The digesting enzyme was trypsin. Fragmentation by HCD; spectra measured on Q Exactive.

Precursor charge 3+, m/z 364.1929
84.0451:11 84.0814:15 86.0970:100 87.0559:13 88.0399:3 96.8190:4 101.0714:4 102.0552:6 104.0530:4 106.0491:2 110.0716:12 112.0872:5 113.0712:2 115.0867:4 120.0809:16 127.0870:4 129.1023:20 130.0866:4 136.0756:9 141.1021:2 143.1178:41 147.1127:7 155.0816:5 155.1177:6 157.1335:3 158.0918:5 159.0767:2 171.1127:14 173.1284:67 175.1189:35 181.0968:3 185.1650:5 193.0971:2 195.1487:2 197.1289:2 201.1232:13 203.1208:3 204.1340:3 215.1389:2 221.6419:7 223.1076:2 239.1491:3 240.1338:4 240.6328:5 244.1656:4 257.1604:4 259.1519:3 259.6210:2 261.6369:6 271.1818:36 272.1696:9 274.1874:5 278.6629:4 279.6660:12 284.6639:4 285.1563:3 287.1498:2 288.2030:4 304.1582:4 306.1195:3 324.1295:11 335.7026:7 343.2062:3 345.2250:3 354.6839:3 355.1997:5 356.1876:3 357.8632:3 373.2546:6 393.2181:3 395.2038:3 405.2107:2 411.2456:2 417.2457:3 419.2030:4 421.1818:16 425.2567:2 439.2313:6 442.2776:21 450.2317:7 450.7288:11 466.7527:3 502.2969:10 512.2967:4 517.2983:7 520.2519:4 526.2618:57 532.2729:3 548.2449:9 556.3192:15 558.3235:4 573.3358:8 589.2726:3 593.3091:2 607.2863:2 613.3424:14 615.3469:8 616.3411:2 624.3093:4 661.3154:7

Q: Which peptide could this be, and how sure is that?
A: HDAPPAEVVR
Reliability: 99%

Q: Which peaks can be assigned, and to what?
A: 175.1189 = y1, 274.1874 = y2, 373.2546 = y3, 502.2969 = y4, 573.3358 = y5, 324.1295 = b3, 421.1818 = b4, 259.6210 = b5++, 589.2726 = b6, 158.0918 = y1-NH3, 257.1604 = y2-NH3, 306.1195 = b3-H2O, 84.0451 = immonium E-H2O, 88.0399 = immonium D, 102.0552 = immonium E, 110.0716 = immonium H, 112.0872 = immonium R-NH3
Likely co-fragmented peptide: LGNPVAR (2+, m/z 363.72): 171.1127 = b2, 285.1563 = b3, 345.2250 = y3, 442.2776 = y4, 556.3192 = y5, 613.3424 = y6